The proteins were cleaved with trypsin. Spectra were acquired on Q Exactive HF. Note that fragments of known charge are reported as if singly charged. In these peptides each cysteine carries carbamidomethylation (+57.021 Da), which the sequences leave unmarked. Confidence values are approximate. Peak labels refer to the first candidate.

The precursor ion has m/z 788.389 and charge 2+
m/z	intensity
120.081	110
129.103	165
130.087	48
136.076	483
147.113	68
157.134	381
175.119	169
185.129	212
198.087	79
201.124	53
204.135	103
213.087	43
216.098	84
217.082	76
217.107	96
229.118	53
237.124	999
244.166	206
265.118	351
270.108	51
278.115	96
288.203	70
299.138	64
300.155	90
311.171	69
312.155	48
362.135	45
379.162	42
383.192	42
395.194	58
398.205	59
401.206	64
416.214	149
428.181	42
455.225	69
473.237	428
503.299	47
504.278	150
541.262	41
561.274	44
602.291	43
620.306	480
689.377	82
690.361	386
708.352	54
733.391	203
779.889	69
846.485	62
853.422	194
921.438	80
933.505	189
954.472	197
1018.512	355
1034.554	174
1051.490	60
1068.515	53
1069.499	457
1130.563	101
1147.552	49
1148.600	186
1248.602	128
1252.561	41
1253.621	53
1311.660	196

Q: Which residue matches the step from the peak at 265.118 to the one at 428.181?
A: The gap amounts to 163.063; the matching residue is tyrosine (Y) at residue mass 163.063.

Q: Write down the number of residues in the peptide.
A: Number of residues: 14.

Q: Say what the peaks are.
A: 147.11: y1, 204.14: y2, 416.21: y4, 473.24: y5, 620.31: y6, 733.39: y7, 933.51: y9, 1034.55: y10, 1148.60: y11, 1311.66: y12, 265.12: b2, 428.18: b3, 129.10: y1-H2O, 130.09: y1-NH3, 398.21: y4-H2O, 455.23: y5-H2O, 602.29: y6-H2O, 237.12: a2, 198.09: int(NT-H2O), 201.12: int(SL), 213.09: int(PD), 216.10: int(NT), 270.11: int(GPD), 278.12: int(YN), 379.16: int(YNT), 120.08: F immonium, 136.08: Y immonium

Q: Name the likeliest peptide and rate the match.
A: {"TYYNTSLIFGPDGK": "99%"}

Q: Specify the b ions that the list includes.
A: b2 and b3.